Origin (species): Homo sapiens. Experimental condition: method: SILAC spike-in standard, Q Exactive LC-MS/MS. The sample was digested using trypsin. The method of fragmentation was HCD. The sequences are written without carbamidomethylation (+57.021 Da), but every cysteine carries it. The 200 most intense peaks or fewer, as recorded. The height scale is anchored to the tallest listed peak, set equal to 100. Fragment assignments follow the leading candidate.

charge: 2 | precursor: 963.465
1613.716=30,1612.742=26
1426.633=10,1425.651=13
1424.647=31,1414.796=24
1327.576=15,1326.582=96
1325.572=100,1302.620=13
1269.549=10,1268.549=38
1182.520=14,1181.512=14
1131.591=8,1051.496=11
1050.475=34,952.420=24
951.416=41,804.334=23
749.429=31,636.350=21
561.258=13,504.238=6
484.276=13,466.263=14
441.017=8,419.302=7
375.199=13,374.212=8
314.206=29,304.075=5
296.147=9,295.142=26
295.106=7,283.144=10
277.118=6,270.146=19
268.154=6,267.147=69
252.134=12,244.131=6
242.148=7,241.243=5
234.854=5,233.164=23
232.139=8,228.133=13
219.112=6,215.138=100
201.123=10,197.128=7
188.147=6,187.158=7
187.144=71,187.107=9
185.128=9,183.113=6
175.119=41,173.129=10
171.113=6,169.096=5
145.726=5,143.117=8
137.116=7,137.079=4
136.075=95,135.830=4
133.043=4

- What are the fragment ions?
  {"169.096": "int(VS-H2O)", "173.129": "int(TV-CO)", "175.119": "y1+", "183.113": "int(TV-H2O)", "187.107": "int(VS)", "187.144": "a2+", "188.147": "a2+ 13C", "197.128": "b2-H2O+", "201.123": "int(TV)", "215.138": "b2+", "314.206": "b3+", "375.199": "y3+", "484.276": "b5-H2O+", "504.238": "y4+", "561.258": "y5+", "804.334": "y7+", "951.416": "y8+", "952.420": "y8+ 13C", "1050.475": "y9+", "1181.512": "y10+", "1182.520": "y10+ 13C", "1268.549": "y11+", "1269.549": "y11+ 13C", "1325.572": "y12+", "1326.582": "y12+ 13C", "1327.576": "y12+ 13C2", "1424.647": "y13+", "1425.651": "y13+ 13C", "1612.742": "y15+"}

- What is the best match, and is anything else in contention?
  TLVSTVGSMVFNEGEAQ(deam)R
Estimated confidence: confident
Other possibilities: none

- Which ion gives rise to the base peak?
  m/z 215.138 is labelled b2+, which refers to the first 2 residues (TL), charge 1+.

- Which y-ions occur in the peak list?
  y1, y3, y4, y5, y7, y8, y9, y10, y11, y12, y13 and y15.

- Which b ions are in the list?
  b2 and b3.